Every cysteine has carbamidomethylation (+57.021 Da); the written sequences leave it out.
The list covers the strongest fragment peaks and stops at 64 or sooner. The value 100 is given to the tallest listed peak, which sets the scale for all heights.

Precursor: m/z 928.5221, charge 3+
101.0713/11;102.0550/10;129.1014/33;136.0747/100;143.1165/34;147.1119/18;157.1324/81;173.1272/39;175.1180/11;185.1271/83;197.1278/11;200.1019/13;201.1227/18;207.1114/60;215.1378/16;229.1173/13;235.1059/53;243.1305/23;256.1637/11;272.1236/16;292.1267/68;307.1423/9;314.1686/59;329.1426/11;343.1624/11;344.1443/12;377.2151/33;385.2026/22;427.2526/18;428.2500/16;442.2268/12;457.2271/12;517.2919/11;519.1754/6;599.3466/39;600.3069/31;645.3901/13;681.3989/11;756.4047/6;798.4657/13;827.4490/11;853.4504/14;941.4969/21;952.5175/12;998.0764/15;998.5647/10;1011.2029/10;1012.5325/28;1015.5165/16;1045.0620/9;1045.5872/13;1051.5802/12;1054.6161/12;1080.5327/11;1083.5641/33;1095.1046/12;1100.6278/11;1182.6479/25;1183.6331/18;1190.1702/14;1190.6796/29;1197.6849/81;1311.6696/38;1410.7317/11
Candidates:
1) YAGIGDVIVATVKDAIPGGNVKKGDVVK (very likely, 90%)
Chemical formula: C125H211N33O38 | Backbone bonds with an ion: 11 of 27 | Order not fixed by the main ion series: Y1-A2, G5-V7, V9-I16, G18-K22, G24-D25
Peak assignments:
* 129.1014 = y1-H2O
* 136.0747 = imm(Y)
* 147.1119 = y1
* 173.1272 = y3²⁺
* 207.1114 = a2
* 235.1059 = b2
* 272.1236 = int. GDV
* 292.1267 = b3
* 385.2026 = int. IGDV
* 428.2500 = int. KDAI
* 517.2919 = y5
* 599.3466 = y12²⁺
* 645.3901 = y6
* 941.4969 = b10-H2O
* 998.0764 = y20²⁺
* 1054.6161 = y21²⁺
* 1100.6278 = y11
* 1190.1702 = y24²⁺
* 1190.6796 = y24²⁺+i
* 1197.6849 = y12
Likely co-fragmented peptide: ALELAQEYDLDLVEVAANARPPVCK/3 at m/z 928.81, with b2 185.1271, y2 307.1423, b3 314.1686, b4 427.2526, y7 827.4490, y9 1012.5325, y10 1083.5641, y12 1311.6696, y13 1410.7317

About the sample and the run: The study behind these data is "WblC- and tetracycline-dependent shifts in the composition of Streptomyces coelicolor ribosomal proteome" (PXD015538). Organism of origin: Streptomyces coelicolor A3(2). Recorded for this sample: strain: A3(2); material: 70S ribosome fraction; genotype: wblC deletion mutant; treatment: tetracycline; dose: 0.25 µg/ml; time: 2 h. Digestion was done with trypsin. The instrument in this experiment was Q Exactive; ions were fragmented by HCD.